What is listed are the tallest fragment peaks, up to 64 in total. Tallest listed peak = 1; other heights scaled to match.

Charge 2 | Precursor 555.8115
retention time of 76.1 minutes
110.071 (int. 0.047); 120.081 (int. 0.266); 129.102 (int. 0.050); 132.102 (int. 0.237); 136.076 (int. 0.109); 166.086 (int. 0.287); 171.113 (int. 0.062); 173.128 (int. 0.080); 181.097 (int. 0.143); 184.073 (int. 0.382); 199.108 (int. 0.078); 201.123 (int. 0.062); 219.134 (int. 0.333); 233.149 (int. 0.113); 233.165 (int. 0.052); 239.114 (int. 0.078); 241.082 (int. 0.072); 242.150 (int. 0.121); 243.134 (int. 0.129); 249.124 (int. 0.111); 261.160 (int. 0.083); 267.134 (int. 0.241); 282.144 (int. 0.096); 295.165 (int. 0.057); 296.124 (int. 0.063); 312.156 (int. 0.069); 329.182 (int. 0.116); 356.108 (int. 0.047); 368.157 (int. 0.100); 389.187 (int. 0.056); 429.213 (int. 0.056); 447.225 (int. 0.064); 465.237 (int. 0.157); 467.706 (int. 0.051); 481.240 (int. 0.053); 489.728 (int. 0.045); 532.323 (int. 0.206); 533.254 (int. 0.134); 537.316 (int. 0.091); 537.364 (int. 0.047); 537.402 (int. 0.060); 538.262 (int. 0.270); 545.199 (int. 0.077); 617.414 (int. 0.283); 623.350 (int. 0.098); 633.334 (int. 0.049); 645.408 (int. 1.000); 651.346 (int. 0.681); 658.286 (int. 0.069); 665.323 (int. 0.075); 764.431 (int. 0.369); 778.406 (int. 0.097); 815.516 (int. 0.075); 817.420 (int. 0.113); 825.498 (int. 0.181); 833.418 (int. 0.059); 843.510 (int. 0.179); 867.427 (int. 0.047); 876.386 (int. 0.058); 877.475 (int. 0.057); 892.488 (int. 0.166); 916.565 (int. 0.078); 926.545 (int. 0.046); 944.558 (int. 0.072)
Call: THELGILQSL
Probability: 99%
Elemental formula: C49H83N13O16 | Calculated monoisotopic mass: 1109.6081 Da | Cleavages seen: 8 of 9 | Protein match: Triple functional domain protein (TRIO, O75962) | Protein positions: 2838-2847 | Species: Homo sapiens
Labelled peaks: 651.346: b6, 764.431: b7, 219.134: y2, 538.262: b5, 132.102: y1, 892.488: b8, 329.182: y3-H2O, 368.157: b3, 623.350: a6, 239.114: b2, 201.123: y2-H2O, 481.240: b4, 633.334: b6-H2O, 110.071: immonium H
Likely co-fragmented peptide: RYVIIPTTF (2+, m/z 555.32): 166.086: y1, 267.134: y2, 465.237: y4, 532.323: b4, 645.408: b5, 843.510: b7, 944.558: b8

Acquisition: Sample: Homo sapiens. Recorded for this sample: extract: HLA-I bound peptides (immunoprecipitation). Prep note: protease digestion skipped. Instrument used: Orbitrap Fusion Lumos. Fragmentation used: HCD.